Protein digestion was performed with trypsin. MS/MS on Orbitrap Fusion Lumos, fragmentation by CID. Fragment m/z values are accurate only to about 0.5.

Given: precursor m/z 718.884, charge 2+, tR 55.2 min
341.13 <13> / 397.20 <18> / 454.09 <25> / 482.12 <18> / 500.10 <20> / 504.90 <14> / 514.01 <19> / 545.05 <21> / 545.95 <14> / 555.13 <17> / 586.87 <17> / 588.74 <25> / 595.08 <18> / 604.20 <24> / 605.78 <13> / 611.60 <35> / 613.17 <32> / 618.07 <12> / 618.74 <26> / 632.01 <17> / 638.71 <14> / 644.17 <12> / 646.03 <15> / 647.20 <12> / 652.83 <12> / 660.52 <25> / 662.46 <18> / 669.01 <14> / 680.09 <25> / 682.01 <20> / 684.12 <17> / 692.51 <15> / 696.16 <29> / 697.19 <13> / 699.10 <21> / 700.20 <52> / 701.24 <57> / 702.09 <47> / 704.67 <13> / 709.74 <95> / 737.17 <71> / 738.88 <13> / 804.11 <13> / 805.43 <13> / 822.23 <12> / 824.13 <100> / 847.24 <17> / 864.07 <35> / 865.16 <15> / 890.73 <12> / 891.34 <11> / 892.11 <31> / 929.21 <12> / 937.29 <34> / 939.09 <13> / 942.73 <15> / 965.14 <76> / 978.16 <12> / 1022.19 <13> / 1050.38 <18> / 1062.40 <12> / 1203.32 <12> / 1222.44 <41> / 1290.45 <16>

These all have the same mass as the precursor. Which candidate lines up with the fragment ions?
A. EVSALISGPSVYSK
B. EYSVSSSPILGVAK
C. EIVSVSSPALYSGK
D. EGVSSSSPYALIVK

A fits best. The matched b and y ions number 11 for A, 3 for B, 6 for C and 3 for D.

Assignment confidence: 99%
Identified fragments:
mz,ion
482.12,b5-H2O
500.10,b5
595.08,b6-H2O
613.17,b6
680.09,y6
700.20,b7
709.74,prec-H2O^2
737.17,y7
824.13,y8
937.29,y9
1050.38,y10
1203.32,b12
1290.45,b13